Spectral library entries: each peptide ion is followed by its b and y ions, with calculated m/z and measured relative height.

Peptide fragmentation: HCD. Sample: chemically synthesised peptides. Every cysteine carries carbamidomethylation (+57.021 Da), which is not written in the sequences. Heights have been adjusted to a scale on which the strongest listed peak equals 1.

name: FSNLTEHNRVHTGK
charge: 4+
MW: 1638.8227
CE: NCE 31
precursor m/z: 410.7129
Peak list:
1) [147.113]=0.190 [y1]
2) [204.134]=0.210 [y2]
3) [235.108]=0.100 [b2]
4) [305.182]=0.330 [y3]
5) [316.842]=0.040 [y8^3]
6) [349.151]=0.060 [b3]
7) [349.209]=0.020 [y6^2]
8) [367.181]=0.020 [b9^3]
9) [393.539]=0.070 [y10^3]
10) [406.230]=0.110 [y7^2]
11) [431.234]=0.060 [y11^3]
12) [442.241]=0.110 [y4]
13) [445.890]=0.010 [b11^3]
14) [462.235]=0.060 [b4]
15) [469.248]=0.040 [y12^3]
16) [474.760]=0.460 [y8^2]
17) [498.259]=0.060 [y13^3]
18) [539.281]=0.380 [y9^2]
19) [550.268]=0.070 [b9^2]
20) [563.282]=0.040 [b5]
21) [589.805]=1.000 [y10^2]
22) [646.347]=0.560 [y11^2]
23) [697.410]=0.020 [y6]
24) [703.368]=0.070 [y12^2]
25) [811.453]=0.090 [y7]
26) [948.512]=0.040 [y8]
27) [1077.555]=0.010 [y9]
28) [1178.603]=0.010 [y10]
END

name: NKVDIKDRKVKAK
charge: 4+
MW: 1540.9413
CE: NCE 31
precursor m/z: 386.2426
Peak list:
1) [147.113]=0.250 [y1]
2) [218.150]=0.210 [y2]
3) [243.145]=0.150 [b2]
4) [243.841]=0.040 [y6^3]
5) [324.882]=0.040 [y8^3]
6) [342.214]=0.120 [b3]
7) [346.245]=0.070 [y3]
8) [362.577]=1.000 [y9^3]
9) [365.258]=0.110 [y6^2]
10) [400.919]=0.050 [y10^3]
11) [422.772]=0.480 [y7^2]
12) [433.942]=0.150 [y11^3]
13) [457.241]=0.500 [b4]
14) [476.640]=0.090 [y12^3]
15) [486.819]=0.880 [y8^2]
16) [543.361]=0.120 [y9^2]
17) [600.875]=0.240 [y10^2]
18) [650.409]=0.100 [y11^2]
19) [698.420]=0.070 [b6]
END

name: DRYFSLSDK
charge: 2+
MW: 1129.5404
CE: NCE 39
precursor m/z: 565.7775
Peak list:
1) [147.113]=1.000 [y1]
2) [262.140]=0.630 [y2]
3) [272.135]=0.220 [b2]
4) [335.153]=0.050 [b5^2]
5) [349.172]=0.500 [y3]
6) [435.199]=0.120 [b3]
7) [462.256]=0.080 [y4]
8) [508.264]=0.190 [y8^2]
9) [549.288]=0.120 [y5]
10) [582.267]=0.220 [b4]
11) [669.299]=0.640 [b5]
12) [696.356]=0.070 [y6]
13) [782.383]=0.280 [b6]
14) [859.420]=0.060 [y7]
15) [869.415]=0.260 [b7]
16) [984.442]=0.370 [b8]
END